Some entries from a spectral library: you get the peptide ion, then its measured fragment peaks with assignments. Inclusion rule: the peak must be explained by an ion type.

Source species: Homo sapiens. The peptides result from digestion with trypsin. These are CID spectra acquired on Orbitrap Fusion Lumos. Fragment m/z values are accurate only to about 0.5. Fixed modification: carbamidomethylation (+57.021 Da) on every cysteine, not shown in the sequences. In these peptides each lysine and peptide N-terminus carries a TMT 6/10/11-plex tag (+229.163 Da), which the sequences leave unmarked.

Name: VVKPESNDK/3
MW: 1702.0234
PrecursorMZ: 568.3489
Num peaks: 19
301.26 9 a1
329.28 19 b1
376.36 59 y1
377.33 3 y1 isotope
393.39 55 b3++
428.37 13 b2
491.37 7 y2
506.42 63 b5++
562.53 35 parent-H2O+++
605.43 6 y3
606.87 11 b7++
638.52 25 y7++
664.52 100 b8++
688.05 54 y8++
692.45 38 y4
693.52 5 y4 isotope
785.63 7 b3
918.58 42 y6
919.58 4 y6 isotope
Assignment confidence: very strong, 99%

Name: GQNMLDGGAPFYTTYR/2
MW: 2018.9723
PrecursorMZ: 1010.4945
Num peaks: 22
387.32 6 a2
529.38 5 b3
632.54 5 a4
660.40 9 b4
745.64 4 a5
773.54 24 b5
774.51 8 b5 isotope
870.44 4 b6-H2O
888.53 86 b6
945.49 5 b7
947.52 16 y7
1002.56 5 b8
1045.71 5 a9
1073.64 22 b9
1132.67 100 y10
1133.86 9 y10 isotope
1247.67 12 y11
1289.81 5 a11
1360.64 8 y12
1361.70 4 y12 isotope
1480.85 6 b12
1605.77 5 y14
Assignment confidence: very strong, 99%

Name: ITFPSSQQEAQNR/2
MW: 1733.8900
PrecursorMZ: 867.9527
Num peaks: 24
315.26 17 a1
343.29 38 b1
400.32 15 y3-NH3
426.36 12 b2-H2O
444.39 44 b2
445.34 15 b2 isotope
488.30 25 y4
489.34 10 y4 isotope
563.45 21 a3
591.44 59 b3
617.42 9 y5
745.49 8 y6
775.59 8 b5
845.53 10 b6-NH3
960.53 7 y8
990.67 7 b7
1047.61 7 y9
1118.66 9 b8
1127.63 10 y10-NH3
1128.58 9 y10-NH3 isotope
1144.63 100 y10
1247.74 14 b9
1291.72 18 y11
1392.71 35 y12
Assignment confidence: very strong, 99%

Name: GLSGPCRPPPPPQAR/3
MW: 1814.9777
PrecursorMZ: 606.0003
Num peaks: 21
400.33 4 b2
430.28 7 y8++
459.32 6 a3
479.32 100 b7++
487.31 5 b3
508.46 3 y9++
544.40 12 b4
568.36 4 y5
588.13 16 y10++
625.01 6 b10++
665.39 12 y6 or y12++
673.48 4 b11++
708.91 6 y13++
762.53 8 y7
786.02 21 b13++
801.45 7 b6
802.34 4 b6 isotope
821.59 18 b14++
859.56 76 y8
860.46 12 y8 isotope
957.65 4 b7
Assignment confidence: very strong, 99%

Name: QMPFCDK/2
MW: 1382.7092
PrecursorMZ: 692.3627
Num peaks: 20
330.28 11 a1
358.25 48 b1
376.32 52 y1
377.29 2 y1 isotope
448.41 2 y5++
461.31 12 a2
473.30 2 y2-H2O
489.33 54 b2
490.24 2 b2 isotope
491.40 5 y2
513.80 3 y6++
651.33 6 y3
683.76 19 parent-H2O++
733.51 4 b4
798.48 6 y4
893.56 3 b5
895.57 100 y5
896.53 4 y5 isotope
1008.54 62 b6
1026.62 47 y6
Assignment confidence: very strong, 99%